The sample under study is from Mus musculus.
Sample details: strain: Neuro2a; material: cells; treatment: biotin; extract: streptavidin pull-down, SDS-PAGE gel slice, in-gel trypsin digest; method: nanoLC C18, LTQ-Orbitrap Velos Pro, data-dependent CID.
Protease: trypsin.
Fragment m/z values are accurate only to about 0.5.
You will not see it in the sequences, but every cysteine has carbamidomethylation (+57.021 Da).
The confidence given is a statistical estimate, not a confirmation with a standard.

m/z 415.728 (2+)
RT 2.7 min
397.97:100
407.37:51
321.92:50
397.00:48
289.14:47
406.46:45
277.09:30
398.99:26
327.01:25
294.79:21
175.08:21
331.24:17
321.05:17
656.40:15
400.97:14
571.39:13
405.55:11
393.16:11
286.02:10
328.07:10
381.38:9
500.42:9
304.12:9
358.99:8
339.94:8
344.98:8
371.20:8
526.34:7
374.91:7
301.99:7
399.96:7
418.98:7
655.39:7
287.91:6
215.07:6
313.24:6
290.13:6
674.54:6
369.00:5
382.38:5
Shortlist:
- LEAGERR | weak
- ELAGERR | very weak
More than one peptide fits the precursor and some of the fragments.
Neutral mass: 829.441 Da
Peak identities, taking the likeliest candidate:
175.08	y1
215.07	a2
286.02	a3 or y5-H2O²⁺
294.79	y5²⁺
313.24	y2-H2O
331.24	y2
371.20	b4
406.46	precursor-H2O²⁺
500.42	b5
571.39	y5-NH3
656.40	b6